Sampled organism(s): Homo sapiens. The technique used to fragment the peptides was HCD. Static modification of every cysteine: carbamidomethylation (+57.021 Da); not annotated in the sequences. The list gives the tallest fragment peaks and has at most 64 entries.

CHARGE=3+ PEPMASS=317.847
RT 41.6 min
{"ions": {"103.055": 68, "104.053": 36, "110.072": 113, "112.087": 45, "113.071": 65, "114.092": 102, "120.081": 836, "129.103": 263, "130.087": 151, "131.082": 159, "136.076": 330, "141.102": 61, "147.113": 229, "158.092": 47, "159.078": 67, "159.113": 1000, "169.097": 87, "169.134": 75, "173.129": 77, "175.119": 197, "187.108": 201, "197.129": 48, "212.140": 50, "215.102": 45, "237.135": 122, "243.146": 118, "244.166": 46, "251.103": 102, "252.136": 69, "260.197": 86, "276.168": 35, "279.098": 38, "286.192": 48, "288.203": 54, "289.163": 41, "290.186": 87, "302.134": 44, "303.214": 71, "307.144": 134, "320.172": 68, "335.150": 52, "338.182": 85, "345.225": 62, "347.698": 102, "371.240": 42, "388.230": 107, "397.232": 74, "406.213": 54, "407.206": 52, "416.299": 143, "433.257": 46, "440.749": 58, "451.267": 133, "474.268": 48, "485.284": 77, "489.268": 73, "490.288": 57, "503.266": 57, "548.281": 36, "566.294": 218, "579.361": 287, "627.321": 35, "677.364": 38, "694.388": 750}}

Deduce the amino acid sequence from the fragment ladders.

A neutral mass of 950.519 Da follows from the precursor at m/z 317.847 with charge 3+.

Start at 19.018 (water plus a proton) and follow the y series from the C-terminus:
y1 147.113: +128.095 = K
y2 303.214: +156.101 = R
y3 416.299: +113.085 = L/I
y4 579.361: +163.062 = Y
y5 694.388: +115.027 = D
From the last y ion to the whole peptide (MH+): 257.14 = maybe E + K, or R + T; order not shown

These steps get as far as (257.14 Da)DYLRK, leaving the gaps open. L stands for leucine or isoleucine, which have the same mass.

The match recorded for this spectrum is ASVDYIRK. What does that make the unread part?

Gap 257.14 -> ASV (257.138)
The whole peptide comes to 950.519 Da, against 950.519 measured.

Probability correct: 99%
Peak labels:
mz,ion
147.113,y1
303.214,y2
416.299,y3
579.361,y4
290.186,y4++
694.388,y5
347.698,y5++
397.232,y6++
440.749,y7++
159.078,b2
129.103,y1-H2O
130.087,y1-NH3
677.364,y5-NH3
388.230,y6-H2O++
131.082,a2
302.134,internal-SVD
433.257,internal-YIR
548.281,internal-DYIR
112.087,immonium R-NH3
136.076,immonium Y